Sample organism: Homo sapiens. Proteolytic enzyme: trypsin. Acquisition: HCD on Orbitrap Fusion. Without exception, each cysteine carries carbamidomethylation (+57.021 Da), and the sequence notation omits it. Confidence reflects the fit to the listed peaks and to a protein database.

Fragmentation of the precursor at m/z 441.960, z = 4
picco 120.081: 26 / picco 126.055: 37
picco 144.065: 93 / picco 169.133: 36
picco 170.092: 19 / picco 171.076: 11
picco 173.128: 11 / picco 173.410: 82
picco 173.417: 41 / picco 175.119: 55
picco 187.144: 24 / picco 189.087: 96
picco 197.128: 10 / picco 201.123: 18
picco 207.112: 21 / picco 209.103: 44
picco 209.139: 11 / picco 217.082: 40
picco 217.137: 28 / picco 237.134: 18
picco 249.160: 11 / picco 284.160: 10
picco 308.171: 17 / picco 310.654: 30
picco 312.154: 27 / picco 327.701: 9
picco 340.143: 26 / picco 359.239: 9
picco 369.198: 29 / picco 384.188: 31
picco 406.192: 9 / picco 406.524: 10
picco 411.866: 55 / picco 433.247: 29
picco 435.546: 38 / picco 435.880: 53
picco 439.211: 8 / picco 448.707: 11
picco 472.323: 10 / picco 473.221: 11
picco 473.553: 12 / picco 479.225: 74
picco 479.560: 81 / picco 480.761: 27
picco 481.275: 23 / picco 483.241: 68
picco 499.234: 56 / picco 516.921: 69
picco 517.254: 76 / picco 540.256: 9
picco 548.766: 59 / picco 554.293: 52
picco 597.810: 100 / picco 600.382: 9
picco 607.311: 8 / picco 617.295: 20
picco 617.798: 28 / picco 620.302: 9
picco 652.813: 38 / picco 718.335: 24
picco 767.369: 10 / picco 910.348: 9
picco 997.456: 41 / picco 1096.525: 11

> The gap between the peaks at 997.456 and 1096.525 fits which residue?
Between the peaks lies a gap of 99.069, matching valine (V), for which the residue mass is 99.068.

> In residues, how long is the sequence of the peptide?
The peptide has 15 residues.

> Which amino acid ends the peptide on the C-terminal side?
R, arginine.

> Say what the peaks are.
189.087 a2 | 479.560 y12^3 iso1 | 517.254 y13^3 iso1 | 479.225 y12^3 | 516.921 y13^3 | 483.241 y4 | 548.766 y9^2 | 499.234 y8^2 | 411.866 y10^3 | 175.119 y1 | 435.880 y11^3 iso1 | 209.103 internal-AH | 997.456 y8 | 217.082 b2 | 652.813 y11^2 | 435.546 y11^3 | 384.188 y6^2 | 310.654 y5^2 | 369.198 y3 | 617.798 y10^2 iso1 | 312.154 b3-H2O | 120.081 F immonium | 340.143 internal-MAH | 718.335 y12^2 | 617.295 y10^2 | 201.123 internal-VT | 237.134 internal-HV | 308.171 internal-AHV | 173.128 internal-VT-CO | 209.139 internal-HV-CO | 1096.525 y9 | 448.707 y7^2 | 767.369 y6 | 620.302 y5 | 540.256 y9-NH3^2 | 439.211 internal-MAHV

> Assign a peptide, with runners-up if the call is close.
DTIMAHVTEFHNGHR, 99%

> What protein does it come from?
E3 SUMO-protein ligase ZNF451 (ZNF451, Q9Y4E5), residues 544 to 558.

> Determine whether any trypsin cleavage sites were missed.
No, none.